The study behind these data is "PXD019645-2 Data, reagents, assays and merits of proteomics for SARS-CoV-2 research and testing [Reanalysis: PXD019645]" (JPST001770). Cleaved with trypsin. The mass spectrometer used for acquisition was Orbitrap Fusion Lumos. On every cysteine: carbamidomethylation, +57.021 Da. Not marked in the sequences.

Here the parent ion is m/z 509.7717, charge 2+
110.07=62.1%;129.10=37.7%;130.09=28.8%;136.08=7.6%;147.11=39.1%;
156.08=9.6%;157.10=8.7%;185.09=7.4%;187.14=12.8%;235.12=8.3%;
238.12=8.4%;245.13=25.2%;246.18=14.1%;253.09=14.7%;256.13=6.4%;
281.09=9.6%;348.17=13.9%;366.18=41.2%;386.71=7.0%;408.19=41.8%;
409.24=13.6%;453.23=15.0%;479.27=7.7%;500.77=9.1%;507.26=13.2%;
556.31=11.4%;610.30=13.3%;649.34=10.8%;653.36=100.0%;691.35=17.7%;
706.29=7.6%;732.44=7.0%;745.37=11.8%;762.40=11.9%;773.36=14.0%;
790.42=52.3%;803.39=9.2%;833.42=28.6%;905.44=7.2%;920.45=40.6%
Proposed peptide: LDHPFYVK
Estimated confidence: confident
Modifications: none | Theoretical neutral mass: 1017.5284 Da | Precursor error: +0.5 ppm | Matched intensity: 73% | Backbone bonds with an ion: 7 of 7 | Measured neutral mass: 1017.529 Da | Stretches of unproven order: none
Marked peaks: imm H (110.07); y1-H2O+ (129.10); y1-NH3+ (130.09); imm Y (136.08); y1+ (147.11); internal HP (235.12); internal PF (245.13); y2+ (246.18); internal DH (253.09); b3-H2O+ (348.17); b3+ (366.18); internal PFY (408.19); y3+ (409.24); y7++ (453.23); parent-H2O++ (500.77); internal PFYV (507.26); y4+ (556.31); b5+ (610.30); y5+ (653.36); a6+ (745.37); b6+ (773.36); y6+ (790.42)